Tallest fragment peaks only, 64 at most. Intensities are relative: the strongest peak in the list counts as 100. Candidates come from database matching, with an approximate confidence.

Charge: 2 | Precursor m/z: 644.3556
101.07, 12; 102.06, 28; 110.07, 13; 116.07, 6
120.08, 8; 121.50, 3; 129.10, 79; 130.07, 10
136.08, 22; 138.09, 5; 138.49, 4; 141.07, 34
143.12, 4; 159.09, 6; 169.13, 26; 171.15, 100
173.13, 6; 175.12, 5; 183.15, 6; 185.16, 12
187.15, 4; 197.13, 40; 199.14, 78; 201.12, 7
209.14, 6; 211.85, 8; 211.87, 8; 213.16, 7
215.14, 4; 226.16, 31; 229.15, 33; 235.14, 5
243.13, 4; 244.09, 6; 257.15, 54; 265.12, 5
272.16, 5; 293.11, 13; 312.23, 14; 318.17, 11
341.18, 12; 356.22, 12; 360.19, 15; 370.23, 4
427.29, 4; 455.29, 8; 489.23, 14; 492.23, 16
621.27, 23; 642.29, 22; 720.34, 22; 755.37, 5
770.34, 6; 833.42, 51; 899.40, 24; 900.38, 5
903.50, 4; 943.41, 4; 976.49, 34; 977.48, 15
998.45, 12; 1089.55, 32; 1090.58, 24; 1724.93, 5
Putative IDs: {"VVIE[+14.0157]LVESEEK": "probable"}
Calculated mass: 1286.6969 Da; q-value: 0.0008; Residues the ladder does not order: S8-K11
Interpreted peaks:
101.07, 12 = ?; 102.06, 28 = immonium E; 110.07, 13 = ?; 116.07, 6 = ?
120.08, 8 = ?; 121.50, 3 = ?; 129.10, 79 = y(1)-H2O; 130.07, 10 = ?
136.08, 22 = ?; 138.09, 5 = ?; 138.49, 4 = ?; 141.07, 34 = ?
143.12, 4 = ?; 159.09, 6 = ?; 169.13, 26 = ?; 171.15, 100 = a(2)
173.13, 6 = ?; 175.12, 5 = ?; 183.15, 6 = ?; 185.16, 12 = ?
187.15, 4 = ?; 197.13, 40 = ?; 199.14, 78 = b(2); 201.12, 7 = ?
209.14, 6 = ?; 211.85, 8 = ?; 211.87, 8 = ?; 213.16, 7 = ?
215.14, 4 = ?; 226.16, 31 = ?; 229.15, 33 = ?; 235.14, 5 = ?
243.13, 4 = ?; 244.09, 6 = ?; 257.15, 54 = ?; 265.12, 5 = ?
272.16, 5 = ?; 293.11, 13 = ?; 312.23, 14 = b(3); 318.17, 11 = ?
341.18, 12 = ?; 356.22, 12 = internal VIE[+14.0157]; 360.19, 15 = ?; 370.23, 4 = internal IE[+14.0157]L
427.29, 4 = a(4); 455.29, 8 = b(4); 489.23, 14 = ?; 492.23, 16 = y(4)
621.27, 23 = y(5); 642.29, 22 = ?; 720.34, 22 = y(6); 755.37, 5 = ?
770.34, 6 = ?; 833.42, 51 = y(7); 899.40, 24 = ?; 900.38, 5 = ?
903.50, 4 = ?; 943.41, 4 = ?; 976.49, 34 = y(8); 977.48, 15 = ?
998.45, 12 = ?; 1089.55, 32 = y(9); 1090.58, 24 = ?; 1724.93, 5 = ?

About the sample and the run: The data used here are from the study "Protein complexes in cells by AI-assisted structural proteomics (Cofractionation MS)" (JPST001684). Organism of origin: Bacillus subtilis subsp. subtilis str. 168. The sample was digested using trypsin. Instrument for these spectra: Q Exactive.